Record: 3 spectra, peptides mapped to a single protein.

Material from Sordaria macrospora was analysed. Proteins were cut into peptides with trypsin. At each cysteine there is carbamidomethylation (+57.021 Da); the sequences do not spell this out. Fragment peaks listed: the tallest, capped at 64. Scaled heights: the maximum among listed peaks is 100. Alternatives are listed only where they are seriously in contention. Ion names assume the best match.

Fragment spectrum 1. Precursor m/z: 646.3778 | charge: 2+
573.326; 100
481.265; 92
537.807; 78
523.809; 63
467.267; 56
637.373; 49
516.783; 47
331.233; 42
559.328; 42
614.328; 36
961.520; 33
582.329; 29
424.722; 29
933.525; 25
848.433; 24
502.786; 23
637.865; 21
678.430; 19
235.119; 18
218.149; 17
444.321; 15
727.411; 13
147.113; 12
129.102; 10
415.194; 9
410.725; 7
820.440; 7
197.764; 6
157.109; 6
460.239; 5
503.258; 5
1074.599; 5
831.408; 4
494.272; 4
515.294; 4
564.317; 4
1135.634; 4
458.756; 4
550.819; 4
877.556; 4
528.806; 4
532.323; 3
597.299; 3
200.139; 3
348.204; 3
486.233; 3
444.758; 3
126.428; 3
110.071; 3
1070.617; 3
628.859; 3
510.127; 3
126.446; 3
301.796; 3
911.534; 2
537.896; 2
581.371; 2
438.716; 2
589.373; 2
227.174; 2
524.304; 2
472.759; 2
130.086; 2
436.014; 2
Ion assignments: imm. H 110.071, y1-H2O 129.102, y1-NH3 130.086, y1 147.113, y2-H2O 200.139, y2 218.149, internal-IL 227.174, internal-PH 235.119, y3 331.233, internal-PHI 348.204, b3 415.194, b7²⁺ 424.722, y4 444.321, b8-NH3²⁺ 472.759, b8²⁺ 481.265, b4 486.233, b9-H2O²⁺ 528.806, internal-PHILA 532.323, b9²⁺ 537.807, y10-H2O²⁺ 559.328, b10-H2O²⁺ 564.317, b10²⁺ 573.326, y5 581.371, b5-NH3 597.299, b5 614.328, precursor-H2O²⁺ 637.373, precursor-NH3²⁺ 637.865, y6 678.430, a7 820.440, b7-NH3 831.408, b7 848.433, y8 877.556, a8 933.525, b8 961.520, b9 1074.599, y10 1135.634
Proposed sequence: REEAKPHILAK [firm, 99%]

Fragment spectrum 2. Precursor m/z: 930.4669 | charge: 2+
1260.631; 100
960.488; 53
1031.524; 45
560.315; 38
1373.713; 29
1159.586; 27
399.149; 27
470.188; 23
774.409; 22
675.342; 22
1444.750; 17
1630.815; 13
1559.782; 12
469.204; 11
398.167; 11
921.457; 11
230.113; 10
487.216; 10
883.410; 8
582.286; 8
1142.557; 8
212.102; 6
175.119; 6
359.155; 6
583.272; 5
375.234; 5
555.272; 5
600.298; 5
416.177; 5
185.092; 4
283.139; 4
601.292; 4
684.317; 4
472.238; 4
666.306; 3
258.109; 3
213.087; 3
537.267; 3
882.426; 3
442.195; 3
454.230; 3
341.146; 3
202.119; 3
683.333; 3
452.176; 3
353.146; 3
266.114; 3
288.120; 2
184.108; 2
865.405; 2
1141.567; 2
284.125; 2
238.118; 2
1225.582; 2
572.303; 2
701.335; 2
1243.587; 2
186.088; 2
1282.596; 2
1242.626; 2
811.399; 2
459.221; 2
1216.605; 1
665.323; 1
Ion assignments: y1 175.119, internal-GQ 186.088, a2 202.119, b2-H2O 212.102, b2-NH3 213.087, b2 230.113, internal-ADA 258.109, b3-H2O 283.139, b3-NH3 284.125, internal-TAD 288.120, internal-TADA 359.155, y3 375.234, b4-H2O 398.167, b4-NH3 399.149, b4 416.177, a5 459.221, b5-H2O 469.204, b5-NH3 470.188, y8-NH3²⁺ 472.238, b5 487.216, y5 560.315, a6 572.303, b6-H2O 582.286, b6-NH3 583.272, b6 600.298, y6 675.342, b7-H2O 683.333, b7-NH3 684.317, y7 774.409, b8-H2O 811.399, b9-H2O 882.426, b9-NH3 883.410, precursor-H2O²⁺ 921.457, y8 960.488, y9 1031.524, y10-H2O 1141.567, y10-NH3 1142.557, y10 1159.586, y11-H2O 1242.626, y11 1260.631, b12-H2O 1282.596, y12 1373.713, y13 1444.750, y14 1559.782, y15 1630.815
Proposed sequence: QTADAITQAWVDGQSLR [firm, 99%]

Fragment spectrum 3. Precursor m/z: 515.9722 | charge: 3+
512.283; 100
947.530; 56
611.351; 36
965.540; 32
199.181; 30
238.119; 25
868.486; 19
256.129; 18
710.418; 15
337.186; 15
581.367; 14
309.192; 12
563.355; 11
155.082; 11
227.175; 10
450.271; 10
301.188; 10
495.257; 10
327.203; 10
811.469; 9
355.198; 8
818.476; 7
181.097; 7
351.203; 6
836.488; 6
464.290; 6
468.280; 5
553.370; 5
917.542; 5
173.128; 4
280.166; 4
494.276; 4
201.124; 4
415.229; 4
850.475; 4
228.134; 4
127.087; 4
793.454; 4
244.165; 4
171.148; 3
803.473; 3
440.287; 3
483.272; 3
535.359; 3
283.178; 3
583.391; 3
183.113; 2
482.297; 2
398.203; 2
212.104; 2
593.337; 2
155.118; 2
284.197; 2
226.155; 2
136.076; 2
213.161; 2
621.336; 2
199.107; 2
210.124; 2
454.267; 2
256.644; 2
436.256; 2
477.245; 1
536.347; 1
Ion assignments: internal-GP-CO 127.087, internal-GP 155.082, internal-TV-CO 173.128, internal-PT-H2O 181.097, internal-TV-H2O 183.113, internal-PT 199.107, a2 199.181, internal-TV 201.124, internal-PN 212.104, y2-H2O 226.155, b2 227.175, internal-GPT-H2O 238.119, y2 244.165, internal-GPT 256.129, y5²⁺ 256.644, y3-H2O 283.178, b3 284.197, y3 301.188, internal-GPTV 355.198, y4-NH3 398.203, y4 415.229, internal-PGTVV 454.267, b5-H2O 464.290, b5 482.297, y10²⁺ 483.272, y5-NH3 495.257, y5 512.283, a6 553.370, b6-H2O 563.355, b6 581.367, y6 611.351, y7 710.418, y8-H2O 793.454, y8 811.469, b9-H2O 818.476, b9 836.488, y9-H2O 850.475, y9 868.486, b10-H2O 917.542, y10-H2O 947.530, y10 965.540
Proposed sequence: LLGPTVPGTVVPNGPK [firm, 99%]

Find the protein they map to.
2-methylcitrate dehydratase (SMACR_01359, A0A8S8ZW27).

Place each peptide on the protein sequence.
LLGPTVPGTVVPNGPK (129-144), QTADAITQAWVDGQSLR (266-282), REEAKPHILAK (508-518).

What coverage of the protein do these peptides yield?
They cover 44 of 566 residues (8%).